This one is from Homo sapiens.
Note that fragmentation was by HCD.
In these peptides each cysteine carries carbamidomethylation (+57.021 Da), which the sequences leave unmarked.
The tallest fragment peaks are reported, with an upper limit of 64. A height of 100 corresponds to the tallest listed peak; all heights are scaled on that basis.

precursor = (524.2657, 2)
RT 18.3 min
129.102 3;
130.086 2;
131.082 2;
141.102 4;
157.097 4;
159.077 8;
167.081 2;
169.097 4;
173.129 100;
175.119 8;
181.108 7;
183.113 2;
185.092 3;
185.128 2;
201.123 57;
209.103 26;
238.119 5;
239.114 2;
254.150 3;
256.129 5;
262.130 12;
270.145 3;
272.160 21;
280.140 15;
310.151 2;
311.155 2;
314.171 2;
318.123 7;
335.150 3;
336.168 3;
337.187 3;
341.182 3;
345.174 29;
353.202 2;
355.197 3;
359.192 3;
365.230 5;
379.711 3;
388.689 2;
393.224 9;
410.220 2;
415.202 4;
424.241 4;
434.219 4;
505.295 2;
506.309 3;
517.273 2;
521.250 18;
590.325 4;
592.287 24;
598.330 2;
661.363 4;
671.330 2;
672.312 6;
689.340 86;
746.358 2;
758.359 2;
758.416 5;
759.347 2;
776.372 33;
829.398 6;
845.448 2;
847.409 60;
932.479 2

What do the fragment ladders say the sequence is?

The neutral mass of the precursor (m/z 524.2657, 2+) is 1046.517 Da.

Stepping through the y ions from the C-terminus, beginning from water plus a proton (19.018):
y1 175.119: +156.101 = R
y2 335.150: +160.031 = C(+57.02)
y3 434.219: +99.069 = V
y4 521.250: +87.031 = S
y5 592.287: +71.037 = A
y6 689.340: +97.053 = P
y7 776.372: +87.032 = S
y8 847.409: +71.037 = A
Delta mass, final y ion to intact peptide (MH+): 200.12 = a gap that could be L/I + S, or T + V

Beginning at a proton (1.007), read the b ions from the N-terminus:
b2 201.123: +200.116 = a gap that could be L/I + S, or T + V
b3 272.160: +71.037 = A
b4 359.192: +87.032 = S

So far the sequence reads <200.116>ASPASVCR, with masses in place of the unread parts.

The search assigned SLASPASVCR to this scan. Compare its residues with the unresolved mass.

200.116: SL, 200.116 by calculation
Total: 1046.518 Da calculated, 1046.517 Da from the precursor.

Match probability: 0.99
Fragment matches: 131.082 int AS-CO | 141.102 int PA-CO | 157.097 int SP-CO | 159.077 int AS | 167.081 int SP-H2O | 169.097 int PA | 173.129 a2 | 175.119 y1 | 183.113 b2-H2O | 185.092 int SP | 185.128 int LA | 201.123 b2 | 238.119 int ASP-H2O | 254.150 b3-H2O | 256.129 int ASP | 272.160 b3 | 318.123 y2-NH3 | 335.150 y2 | 336.168 y6-H2O++ | 341.182 b4-H2O | 345.174 y6++ | 355.197 int PASV | 359.192 b4 | 388.689 y7++ | 415.202 y8-H2O++ | 434.219 y3 | 521.250 y4 | 592.287 y5 | 671.330 y6-H2O | 672.312 y6-NH3 | 689.340 y6 | 758.359 y7-H2O | 759.347 y7-NH3 | 776.372 y7 | 829.398 y8-H2O | 847.409 y8